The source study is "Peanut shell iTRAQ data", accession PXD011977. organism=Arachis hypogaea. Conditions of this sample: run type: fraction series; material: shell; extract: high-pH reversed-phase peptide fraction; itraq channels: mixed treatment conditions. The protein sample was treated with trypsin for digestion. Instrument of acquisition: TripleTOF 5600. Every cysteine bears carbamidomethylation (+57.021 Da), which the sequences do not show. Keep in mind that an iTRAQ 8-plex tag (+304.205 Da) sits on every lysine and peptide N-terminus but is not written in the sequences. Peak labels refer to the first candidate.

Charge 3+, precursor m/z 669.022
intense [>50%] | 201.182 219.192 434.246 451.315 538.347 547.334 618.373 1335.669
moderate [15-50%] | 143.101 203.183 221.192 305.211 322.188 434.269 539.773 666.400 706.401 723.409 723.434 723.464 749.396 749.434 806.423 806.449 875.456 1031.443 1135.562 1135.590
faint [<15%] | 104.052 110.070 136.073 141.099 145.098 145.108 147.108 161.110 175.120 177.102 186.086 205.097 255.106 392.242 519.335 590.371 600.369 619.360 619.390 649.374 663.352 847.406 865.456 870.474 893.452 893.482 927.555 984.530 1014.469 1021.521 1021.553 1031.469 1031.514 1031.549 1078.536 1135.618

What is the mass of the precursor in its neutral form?
Taking the proton mass 1.00728 off the m/z and then multiplying by 3 gives 2004.044 Da.

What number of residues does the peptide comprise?
14 residues long.

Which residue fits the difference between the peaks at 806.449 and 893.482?
Gap 87.033: serine (S), residue mass 87.032.

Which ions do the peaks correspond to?
y1+ (451.315), y2+ (538.347), y3+ (666.400), y4+ (723.434), y7+ (984.530), b1+ (434.246), b2+ (547.334), b3+ (618.373), b5+ (806.449), b6+ (893.482), b7+ (1021.521), b8+ (1078.536), b9+ (1135.562), y3-NH3+ (649.374), y4-NH3+ (706.401), b3-H2O+ (600.369), b6-H2O+ (875.456), a2+ (519.335), a3+ (590.371), precursor-NH3+++ (663.352), internal GF-CO (177.102), internal QG (186.086), internal GF (205.097), imm(M) (104.052), cleaved tag (305.211)

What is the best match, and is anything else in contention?
ELAMGSQGGFGQSK
Match confidence: 0.99